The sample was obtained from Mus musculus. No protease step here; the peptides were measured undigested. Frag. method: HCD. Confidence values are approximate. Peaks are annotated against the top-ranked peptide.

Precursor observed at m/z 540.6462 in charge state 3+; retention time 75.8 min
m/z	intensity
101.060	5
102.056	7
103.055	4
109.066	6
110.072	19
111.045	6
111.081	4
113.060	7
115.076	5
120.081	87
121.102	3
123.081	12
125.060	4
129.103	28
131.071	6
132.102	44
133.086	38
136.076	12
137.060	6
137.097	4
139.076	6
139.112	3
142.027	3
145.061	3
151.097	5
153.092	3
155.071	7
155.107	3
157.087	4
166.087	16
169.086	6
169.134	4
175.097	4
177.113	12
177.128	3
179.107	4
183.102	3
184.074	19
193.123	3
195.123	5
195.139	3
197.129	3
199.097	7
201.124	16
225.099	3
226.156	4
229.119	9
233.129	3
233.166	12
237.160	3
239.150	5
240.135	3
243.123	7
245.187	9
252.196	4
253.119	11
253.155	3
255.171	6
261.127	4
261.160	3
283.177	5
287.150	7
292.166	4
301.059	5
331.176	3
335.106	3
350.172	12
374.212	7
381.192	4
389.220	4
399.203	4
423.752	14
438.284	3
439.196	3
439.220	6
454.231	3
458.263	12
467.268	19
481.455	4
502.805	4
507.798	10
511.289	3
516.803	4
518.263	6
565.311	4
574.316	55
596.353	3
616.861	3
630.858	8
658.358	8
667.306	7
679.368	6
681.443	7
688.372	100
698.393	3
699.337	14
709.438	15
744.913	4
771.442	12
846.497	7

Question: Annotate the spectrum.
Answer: H immonium (110.072); y1 (132.102); y2 (245.187); b8++ (423.752); b4 (438.284); internal HSVD (439.196); b9-H2O++ (458.263); b9++ (467.268); b10-H2O++ (507.798); b10++ (516.803); b11-H2O++ (565.311); b11++ (574.316); b6 (596.353); b12++ (630.858); b13-H2O++ (679.368); a7 (681.443); b13++ (688.372); b7 (709.438); b14++ (744.913); b8 (846.497)

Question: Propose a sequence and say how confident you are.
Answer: RAPIASIHSVDLDLL (99%)

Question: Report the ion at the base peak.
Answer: The m/z 688.372 peak is b13++, meaning the first 13 residues (RAPIASIHSVDLD), charge 2+.

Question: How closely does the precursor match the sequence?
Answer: Taking 540.6420 as the calculated m/z, the error equals +7.7 ppm.